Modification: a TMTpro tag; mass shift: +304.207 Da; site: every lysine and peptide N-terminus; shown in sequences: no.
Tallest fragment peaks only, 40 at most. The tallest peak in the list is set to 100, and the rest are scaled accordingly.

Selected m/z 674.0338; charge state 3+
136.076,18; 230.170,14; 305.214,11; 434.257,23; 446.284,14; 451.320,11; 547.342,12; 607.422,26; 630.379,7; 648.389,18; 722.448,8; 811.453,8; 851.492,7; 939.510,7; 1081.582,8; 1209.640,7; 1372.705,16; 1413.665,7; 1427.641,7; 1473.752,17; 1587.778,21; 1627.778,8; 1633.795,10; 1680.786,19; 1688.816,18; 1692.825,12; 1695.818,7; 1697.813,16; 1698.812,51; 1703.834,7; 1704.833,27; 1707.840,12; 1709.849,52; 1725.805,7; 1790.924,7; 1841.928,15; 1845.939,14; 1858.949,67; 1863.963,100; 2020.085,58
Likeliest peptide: ELTYQTEEDRK, probability 99%
Calculated monoisotopic mass: 2019.0770 Da
Backbone bonds with an ion: 9 of 10
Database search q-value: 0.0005
Measured neutral mass: 2019.080 Da
Order not shown by the fragments: T6-E7
Fragment matches:
136.076,18 Imm-Y; 230.170,14 unknown; 305.214,11 intact tag; 434.257,23 b1; 446.284,14 unknown; 451.320,11 y1; 547.342,12 b2; 607.422,26 y2; 630.379,7 b3-H2O; 648.389,18 b3; 722.448,8 y3; 811.453,8 b4; 851.492,7 y4; 939.510,7 b5; 1081.582,8 y6; 1209.640,7 y7; 1372.705,16 y8; 1413.665,7 b9; 1427.641,7 unknown; 1473.752,17 y9; 1587.778,21 unknown; 1627.778,8 unknown; 1633.795,10 unknown; 1680.786,19 unknown; 1688.816,18 unknown; 1692.825,12 unknown; 1695.818,7 unknown; 1697.813,16 unknown; 1698.812,51 unknown; 1703.834,7 unknown; 1704.833,27 unknown; 1707.840,12 unknown; 1709.849,52 unknown; 1725.805,7 unknown; 1790.924,7 unknown; 1841.928,15 unknown; 1845.939,14 unknown; 1858.949,67 unknown; 1863.963,100 unknown; 2020.085,58 precursor

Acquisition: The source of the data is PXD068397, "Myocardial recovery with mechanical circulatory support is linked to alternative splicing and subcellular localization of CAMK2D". Species sampled: Homo sapiens. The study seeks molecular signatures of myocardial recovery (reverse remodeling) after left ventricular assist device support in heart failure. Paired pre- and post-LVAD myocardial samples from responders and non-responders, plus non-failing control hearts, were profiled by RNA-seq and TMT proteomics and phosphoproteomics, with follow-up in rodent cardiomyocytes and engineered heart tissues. Digestion of the proteins employed trypsin. Note that the instrument was Q Exactive HF-X. Charge deconvolution was applied to those fragments whose charge was readable.